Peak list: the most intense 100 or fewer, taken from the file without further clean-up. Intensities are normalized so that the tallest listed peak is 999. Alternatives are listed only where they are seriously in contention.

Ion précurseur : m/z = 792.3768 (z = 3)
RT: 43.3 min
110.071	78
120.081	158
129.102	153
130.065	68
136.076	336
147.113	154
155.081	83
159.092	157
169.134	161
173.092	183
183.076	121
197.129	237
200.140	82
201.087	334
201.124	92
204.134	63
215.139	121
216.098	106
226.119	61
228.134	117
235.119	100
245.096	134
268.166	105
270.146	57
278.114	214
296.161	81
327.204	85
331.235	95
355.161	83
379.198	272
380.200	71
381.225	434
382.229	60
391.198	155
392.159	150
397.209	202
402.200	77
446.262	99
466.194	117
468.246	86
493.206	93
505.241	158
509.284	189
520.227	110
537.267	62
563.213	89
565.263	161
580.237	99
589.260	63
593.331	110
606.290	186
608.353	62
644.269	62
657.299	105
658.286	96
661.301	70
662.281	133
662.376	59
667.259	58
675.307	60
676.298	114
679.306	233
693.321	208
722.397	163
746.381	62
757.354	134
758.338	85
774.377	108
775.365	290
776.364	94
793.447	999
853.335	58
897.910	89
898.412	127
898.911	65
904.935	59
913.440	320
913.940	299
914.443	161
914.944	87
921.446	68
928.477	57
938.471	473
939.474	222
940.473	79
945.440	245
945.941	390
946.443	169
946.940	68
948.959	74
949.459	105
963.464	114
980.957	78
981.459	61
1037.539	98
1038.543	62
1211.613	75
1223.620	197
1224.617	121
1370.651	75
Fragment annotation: y1 +K at 147.113 | y3 +PH at 381.225 | y5 +GA at 509.284 | y6 +V at 608.353 | y7 +N at 722.397 | y9 +SE at 938.471 | y10 +V at 1037.539 | y11 +W at 1223.620 | y12 +M[+15.9949] at 1370.651 | y16++ at 945.440 | y17++ +A at 980.957 | b2 +EA at 201.087 | y1-H2O at 129.102 | y9-NH3 at 921.446 | y16-CH4SO++ at 913.440 | y17-CH4SO++ at 948.959 | b2-H2O at 183.076 | b3-H2O at 296.161 | b4-H2O at 397.209 | b5-H2O at 468.246 | a2 at 173.092 | int GAP at 226.119 | int VGA at 228.134 | int TAP at 270.146 | int PM[+15.9949]FQ at 520.227 | int PM[+15.9949]FQM[+15.9949] at 667.259 | int PM[+15.9949]FQM[+15.9949]W at 853.335 | imm. H at 110.071 | imm. F at 120.081 | imm. W at 159.092 | y3 isotope at 382.229 | y16-CH4SO++ isotope at 913.940 | y16-CH4SO++ 2nd isotope at 914.443 | y16-CH4SO++ 3rd isotope at 914.944 | y9 isotope at 939.474 | y9 2nd isotope at 940.473 | y16++ isotope at 945.941 | y16++ 2nd isotope at 946.443 | y16++ 3rd isotope at 946.940 | y17-CH4SO++ isotope at 949.459 | y17++ isotope at 981.459 | y10 isotope at 1038.543 | y11 isotope at 1224.617
Suggested sequence: EALTAPM[+15.9949]FQM[+15.9949]WVSENVGAPHK 0.99
Modifications: oxidation on M7 and oxidation on M10; Chemical formula: C105H159N27O32S2; Intensity explained: 46%; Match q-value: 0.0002; Observed mass: 2374.109 Da; Stretches of unproven order: E1-A2, L3-T4, P6-Q9, S13-E14, G17-A18, P19-H20

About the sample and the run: Organism: Prevotella intermedia ATCC 25611 = DSM 20706. Sample details: strain: ATCC 25611. Digest: trypsin. For these measurements the instrument was Orbitrap Fusion Lumos.